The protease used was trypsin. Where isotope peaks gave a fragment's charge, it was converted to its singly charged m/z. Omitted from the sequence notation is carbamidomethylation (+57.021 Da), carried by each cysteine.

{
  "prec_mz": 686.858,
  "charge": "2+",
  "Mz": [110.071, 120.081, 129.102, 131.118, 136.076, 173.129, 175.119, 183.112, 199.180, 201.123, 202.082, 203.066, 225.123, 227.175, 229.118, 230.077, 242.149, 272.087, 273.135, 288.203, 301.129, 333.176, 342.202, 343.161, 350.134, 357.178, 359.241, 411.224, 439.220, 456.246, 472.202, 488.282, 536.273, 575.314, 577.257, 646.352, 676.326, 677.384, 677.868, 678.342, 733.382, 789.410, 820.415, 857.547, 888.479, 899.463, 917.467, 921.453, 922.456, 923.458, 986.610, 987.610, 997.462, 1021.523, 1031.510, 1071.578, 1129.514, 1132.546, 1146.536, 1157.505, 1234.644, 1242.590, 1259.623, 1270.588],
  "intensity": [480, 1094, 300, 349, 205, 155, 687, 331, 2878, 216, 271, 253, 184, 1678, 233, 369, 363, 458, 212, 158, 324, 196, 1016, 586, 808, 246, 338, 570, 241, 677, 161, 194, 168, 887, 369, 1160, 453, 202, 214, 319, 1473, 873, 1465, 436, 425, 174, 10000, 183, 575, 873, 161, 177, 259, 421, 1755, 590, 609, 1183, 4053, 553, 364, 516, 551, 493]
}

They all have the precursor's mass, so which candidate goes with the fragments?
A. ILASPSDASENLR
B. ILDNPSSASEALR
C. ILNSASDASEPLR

Final answer: B, ILDNPSSASEALR. The b and y ions that match come to 5 for A, 15 for B and 5 for C.

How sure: very high
Annotated peaks: 175.119: y1 | 199.180: a2 | 201.123: int. LD-CO | 202.082: int. DN-CO | 227.175: b2 | 229.118: int. LD | 230.077: int. DN | 288.203: y2 | 342.202: b3 | 343.161: int. LDN | 359.241: y3 | 439.220: b4-NH3 | 456.246: b4 | 488.282: y4 | 536.273: b5-NH3 | 575.314: y5 | 646.352: y6 | 678.342: parent-NH3(2+) | 733.382: y7 | 820.415: y8 | 899.463: y9-H2O | 917.467: y9 | 1031.510: y10 | 1129.514: y11-NH3 | 1146.536: y11 | 1242.590: y12-NH3 | 1259.623: y12